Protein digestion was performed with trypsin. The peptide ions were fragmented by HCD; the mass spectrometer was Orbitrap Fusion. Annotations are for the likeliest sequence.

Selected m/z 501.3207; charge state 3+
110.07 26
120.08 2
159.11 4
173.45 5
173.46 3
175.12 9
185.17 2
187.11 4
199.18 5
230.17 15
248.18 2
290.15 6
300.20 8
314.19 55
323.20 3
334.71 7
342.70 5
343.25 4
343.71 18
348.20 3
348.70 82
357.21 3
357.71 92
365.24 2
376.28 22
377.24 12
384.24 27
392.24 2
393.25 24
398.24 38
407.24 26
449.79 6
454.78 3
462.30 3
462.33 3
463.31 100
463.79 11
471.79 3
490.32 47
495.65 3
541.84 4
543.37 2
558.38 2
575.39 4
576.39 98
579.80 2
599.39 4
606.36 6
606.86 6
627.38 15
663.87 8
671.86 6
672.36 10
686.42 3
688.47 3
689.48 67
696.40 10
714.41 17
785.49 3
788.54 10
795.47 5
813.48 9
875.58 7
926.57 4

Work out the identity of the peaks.
y1 (376.28) | y2 (463.31) | y3 (576.39) | y4 (689.48) | y5 (788.54) | y6 (875.58) | b1 (377.24) | b2 (490.32) | b3 (627.38) | b3^2 (314.19) | b4 (714.41) | b4^2 (357.71) | b5 (813.48) | b5^2 (407.24) | b6 (926.57) | b6^2 (463.79) | y3-18 (558.38) | b4-18 (696.40) | b4-18^2 (348.70) | b5-18 (795.47) | b5-18^2 (398.24) | b6-18^2 (454.78) | a2 (462.33) | a3 (599.39) | a4 (686.42) | a5 (785.49) | internal-SV-28 (159.11) | internal-SV (187.11) | imm H (110.07) | imm F (120.08) | intact tag (230.17)

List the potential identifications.
[TMT6plex]-FIHSVIISK[TMT6plex] [very high, 99%]

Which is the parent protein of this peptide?
Uncharacterized protein C19orf18 (C19orf18, Q8NEA5), residues 174 to 182.